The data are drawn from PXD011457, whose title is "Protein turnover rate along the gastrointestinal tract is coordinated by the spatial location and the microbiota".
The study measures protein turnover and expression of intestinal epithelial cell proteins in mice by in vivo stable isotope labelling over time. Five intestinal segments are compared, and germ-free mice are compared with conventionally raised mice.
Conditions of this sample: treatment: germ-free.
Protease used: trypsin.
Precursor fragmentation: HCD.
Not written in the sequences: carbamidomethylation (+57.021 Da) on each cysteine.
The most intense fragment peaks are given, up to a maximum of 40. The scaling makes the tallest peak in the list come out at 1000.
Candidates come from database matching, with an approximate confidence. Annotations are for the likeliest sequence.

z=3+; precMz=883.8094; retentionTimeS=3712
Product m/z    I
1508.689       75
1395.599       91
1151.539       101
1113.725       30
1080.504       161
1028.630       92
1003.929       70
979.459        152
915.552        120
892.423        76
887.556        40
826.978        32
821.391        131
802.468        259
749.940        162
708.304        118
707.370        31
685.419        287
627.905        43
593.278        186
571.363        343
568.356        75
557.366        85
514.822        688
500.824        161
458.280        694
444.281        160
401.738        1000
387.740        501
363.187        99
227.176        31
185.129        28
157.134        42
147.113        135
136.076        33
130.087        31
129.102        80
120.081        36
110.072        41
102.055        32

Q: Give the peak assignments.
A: 102.055 (E immonium), 110.072 (H immonium), 129.102 (y1-H2O), 130.087 (y1-NH3), 147.113 (y1), 157.134 (a2), 185.129 (b2), 227.176 (IL internal), 363.187 (y3), 401.738 (b7 2+), 458.280 (b8 2+), 514.822 (b9 2+), 568.356 (b5), 571.363 (b10 2+), 593.278 (y5), 627.905 (b11 2+), 685.419 (b12 2+), 708.304 (y6), 749.940 (b13 2+), 802.468 (b7), 821.391 (y7), 826.978 (b15-H2O 2+), 887.556 (a8), 892.423 (y8), 915.552 (b8), 979.459 (y9), 1028.630 (b9), 1080.504 (y10), 1151.539 (y11), 1395.599 (y13), 1508.689 (y14)

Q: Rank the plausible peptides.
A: ALVRQPHILLLDEATSALDTESEK
Confidence: high, 99%